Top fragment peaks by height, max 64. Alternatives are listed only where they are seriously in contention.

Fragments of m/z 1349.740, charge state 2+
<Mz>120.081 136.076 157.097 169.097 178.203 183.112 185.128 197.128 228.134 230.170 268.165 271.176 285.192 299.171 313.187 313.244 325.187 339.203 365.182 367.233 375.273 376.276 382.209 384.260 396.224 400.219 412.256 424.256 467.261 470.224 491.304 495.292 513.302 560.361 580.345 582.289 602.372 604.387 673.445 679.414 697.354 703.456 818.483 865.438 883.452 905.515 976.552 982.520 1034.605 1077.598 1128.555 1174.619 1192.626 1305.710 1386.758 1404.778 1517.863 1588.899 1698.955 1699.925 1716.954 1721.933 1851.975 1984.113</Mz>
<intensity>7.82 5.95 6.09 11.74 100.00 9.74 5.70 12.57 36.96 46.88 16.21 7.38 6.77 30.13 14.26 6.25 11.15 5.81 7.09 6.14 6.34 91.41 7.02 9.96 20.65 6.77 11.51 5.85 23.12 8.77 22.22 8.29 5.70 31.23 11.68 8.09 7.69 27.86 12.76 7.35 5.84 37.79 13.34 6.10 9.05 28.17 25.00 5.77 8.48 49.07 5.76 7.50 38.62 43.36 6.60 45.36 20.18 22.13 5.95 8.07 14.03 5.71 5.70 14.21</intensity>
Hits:
* GVAALTSDPAVQAIVLDTASDVLDK(tmt) [99%]
Calculated mass: 2697.4639 Da
Protein match: Talin-1 (Tln1, P26039)
Residues: 1137-1161
Organism: Mus musculus
Measured neutral mass: 2697.465 Da
Order not shown by the fragments: G1-V2, S7-D8, P9-A10
Fragment annotation:
376.276: y1 +K(tmt)
491.304: y2 +D
604.387: y3 +L
703.456: y4 +V
818.483: y5 +D
905.515: y6 +S
976.552: y7 +A
1077.598: y8 +T
1192.626: y9 +D
1305.710: y10 +L
1404.778: y11 +V
1517.863: y12 +I
1588.899: y13 +A
1716.954: y14 +Q
1984.113: y17 +PAV
157.097: b2 +GV
228.134: b3 +A
299.171: b4 +A
412.256: b5 +L
513.302: b6 +T
883.452: b10
982.520: b11 +V
1174.619: y9-H2O
1386.758: y11-H2O
1698.955: y14-H2O
1699.925: y14-NH3
495.292: b6-H2O
697.354: b8-H2O
865.438: b10-H2O
271.176: a4
384.260: a5
169.097: int(PA)
185.128: int(AL)
268.165: int(PAV)
313.187: int(QAI)
396.224: int(PAVQ)
467.261: int(PAVQA)
580.345: int(PAVQAI)
230.170: tag ion

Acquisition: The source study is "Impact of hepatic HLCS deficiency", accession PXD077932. Sampled organism(s): Mus musculus. The sample was digested using trypsin. The fragmentation method was HCD, and the measurements were made on Orbitrap Fusion Lumos.